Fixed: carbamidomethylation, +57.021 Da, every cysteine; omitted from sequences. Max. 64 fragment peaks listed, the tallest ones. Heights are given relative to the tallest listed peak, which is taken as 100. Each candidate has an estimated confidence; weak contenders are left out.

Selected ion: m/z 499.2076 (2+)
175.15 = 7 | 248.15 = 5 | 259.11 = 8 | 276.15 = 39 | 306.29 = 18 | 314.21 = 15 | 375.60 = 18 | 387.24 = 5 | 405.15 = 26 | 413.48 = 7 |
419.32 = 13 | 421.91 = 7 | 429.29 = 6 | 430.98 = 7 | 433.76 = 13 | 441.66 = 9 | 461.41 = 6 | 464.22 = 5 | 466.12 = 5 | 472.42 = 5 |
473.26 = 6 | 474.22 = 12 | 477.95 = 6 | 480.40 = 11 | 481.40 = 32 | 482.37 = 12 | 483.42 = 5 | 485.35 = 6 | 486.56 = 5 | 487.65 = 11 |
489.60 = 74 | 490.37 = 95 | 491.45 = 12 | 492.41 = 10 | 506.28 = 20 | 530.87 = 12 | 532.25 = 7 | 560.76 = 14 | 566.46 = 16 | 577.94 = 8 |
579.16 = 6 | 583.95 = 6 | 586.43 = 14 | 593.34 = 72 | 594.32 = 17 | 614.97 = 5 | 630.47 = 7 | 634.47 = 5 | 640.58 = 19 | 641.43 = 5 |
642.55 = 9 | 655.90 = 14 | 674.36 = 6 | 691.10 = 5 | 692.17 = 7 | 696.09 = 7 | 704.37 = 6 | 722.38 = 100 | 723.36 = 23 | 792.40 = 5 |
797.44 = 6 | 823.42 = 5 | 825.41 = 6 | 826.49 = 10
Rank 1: DCESSLMR
Assignment confidence: 0.99
PTMs: only the fixed ones; Chemical formula: C37H64N12O16S2; Calculated mass: 996.4005 Da; Precursor error: +0.2 ppm; Matched intensity: 50%; Cleavages seen: 7 of 7; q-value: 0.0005; Order taken from the database: none
Annotation: y(1) at 175.15 | y(2) at 306.29 | y(3) at 419.32 | y(4) at 506.28 | y(5) at 593.34 | y(6) at 722.38 | y(7)(2+) at 441.66 | b(2) at 276.15 | b(3) at 405.15 | b(7) at 823.42 | y(6)-H2O at 704.37 | b(3)-H2O at 387.24 | b(4)-H2O at 474.22 | b(6)-H2O at 674.36 | a(2) at 248.15 | a(4) at 464.22 | prec-H2O(2+) at 490.37 | y(5) iso1 at 594.32 | y(6) iso1 at 723.36

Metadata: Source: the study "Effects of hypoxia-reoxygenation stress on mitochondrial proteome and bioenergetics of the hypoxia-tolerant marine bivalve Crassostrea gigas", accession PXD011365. The sample was taken from Magallana gigas. Recorded for this sample: material: gill mitochondria; extract: phosphoprotein-enriched mitochondrial proteins. Cleaved with trypsin. Fragment tolerance: 0.5 m/z.